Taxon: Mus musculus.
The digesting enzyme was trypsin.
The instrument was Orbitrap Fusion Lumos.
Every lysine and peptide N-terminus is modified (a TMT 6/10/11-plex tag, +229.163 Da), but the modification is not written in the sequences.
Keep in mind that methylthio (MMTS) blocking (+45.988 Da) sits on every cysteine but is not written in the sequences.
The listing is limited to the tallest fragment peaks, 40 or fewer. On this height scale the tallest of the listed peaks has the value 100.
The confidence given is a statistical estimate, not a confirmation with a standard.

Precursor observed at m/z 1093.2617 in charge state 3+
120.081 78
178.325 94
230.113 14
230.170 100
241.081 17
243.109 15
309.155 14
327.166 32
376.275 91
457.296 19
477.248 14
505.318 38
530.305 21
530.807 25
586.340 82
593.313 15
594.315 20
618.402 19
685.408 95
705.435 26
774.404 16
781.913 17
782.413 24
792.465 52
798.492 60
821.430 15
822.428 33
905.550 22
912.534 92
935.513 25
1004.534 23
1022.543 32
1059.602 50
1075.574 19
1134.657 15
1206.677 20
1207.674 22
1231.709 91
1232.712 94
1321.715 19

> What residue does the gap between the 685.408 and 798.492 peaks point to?
Gap 113.084: leucine or isoleucine (L/I), residue mass 113.084.

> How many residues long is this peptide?
The peptide has 24 residues.

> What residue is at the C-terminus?
Lysine, written K.

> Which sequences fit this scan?
NLEVLNFFNNQIEELPTQISSLQ[Deamidated]K (high)

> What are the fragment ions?
376.275: y1, 505.318: y2, 618.402: y3, 705.435: y4, 792.465: y5, 905.550: y6, 1134.657: y8, 1231.709: y9, 457.296: b2, 586.340: b3, 685.408: b4, 798.492: b5, 912.534: b6, 1059.602: b7, 1206.677: b8, 230.113: TQ internal, 243.109: NQ internal, 309.155: PTQ-18 internal, 327.166: PTQ internal, 120.081: immonium F, 230.170: cleaved tag, 1207.674: b8+i, 1232.712: y9+i

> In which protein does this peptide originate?
Ras suppressor protein 1 (Rsu1, Q01730), residues 64 to 87.

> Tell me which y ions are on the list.
y1, y2, y3, y4, y5, y6, y8 and y9.

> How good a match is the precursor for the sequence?
The mass error is -0.5 ppm, as the calculated m/z is 1093.2622.

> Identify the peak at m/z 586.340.
m/z 586.340: b3, the first 3 residues (NLE), charge 1+.